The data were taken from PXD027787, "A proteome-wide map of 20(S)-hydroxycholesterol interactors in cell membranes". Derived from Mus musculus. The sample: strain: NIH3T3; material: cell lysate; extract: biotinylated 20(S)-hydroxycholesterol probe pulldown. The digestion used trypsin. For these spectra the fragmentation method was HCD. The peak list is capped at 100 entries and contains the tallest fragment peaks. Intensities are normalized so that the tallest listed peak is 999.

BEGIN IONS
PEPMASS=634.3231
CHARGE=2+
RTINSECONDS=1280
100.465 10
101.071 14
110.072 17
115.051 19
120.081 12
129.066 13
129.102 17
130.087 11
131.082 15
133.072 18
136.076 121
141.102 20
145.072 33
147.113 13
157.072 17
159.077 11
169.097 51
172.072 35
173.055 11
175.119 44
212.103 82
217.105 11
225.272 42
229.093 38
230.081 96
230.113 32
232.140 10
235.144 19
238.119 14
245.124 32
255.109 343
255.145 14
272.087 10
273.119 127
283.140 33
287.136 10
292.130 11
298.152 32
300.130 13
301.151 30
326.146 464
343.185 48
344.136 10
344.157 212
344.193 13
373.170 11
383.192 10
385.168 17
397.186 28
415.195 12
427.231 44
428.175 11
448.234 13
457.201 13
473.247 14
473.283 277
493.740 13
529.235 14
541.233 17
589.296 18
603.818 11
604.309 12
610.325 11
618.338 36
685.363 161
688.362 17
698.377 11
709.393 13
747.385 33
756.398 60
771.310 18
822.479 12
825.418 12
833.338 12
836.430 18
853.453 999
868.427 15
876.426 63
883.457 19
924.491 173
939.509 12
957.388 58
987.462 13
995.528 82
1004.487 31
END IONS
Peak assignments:
internal-AG-28: 101.07
b1: 115.05
internal-AG: 129.07
internal-GT-28: 131.08
internal-AP-28: 141.10
internal-GT: 159.08
internal-AP: 169.10
b2: 172.07
internal-DG: 173.06
y1: 175.12
internal-GTA-18: 212.10
internal-GTA: 230.11
y2: 232.14
a3: 245.12
b3-18: 255.11
b3: 273.12
internal-GTAA: 301.15
b4-18: 326.15
y7^2: 343.19
b4: 344.16
internal-PDGL: 383.19
b5-18: 397.19
b5: 415.20
y9^2: 427.23
y5: 473.28
y7: 685.36
y8: 756.40
y9-17: 836.43
y9: 853.45
y10: 924.49
y11: 995.53
Peptide: [+43.0058]-AGTAAPAPDGLAGR (0.85)
PTMs: carbamylation on the N-terminus | Molecular formula: C52H86N18O19 | Calculated mass: 1266.6317 Da | Bond coverage: 10 of 13 | Protein match: Protein C-mannosyl-transferase DPY19L1 (Dpy19l1, A6X919) | Residues: 60-73 | Precursor neutral mass: 1266.632 Da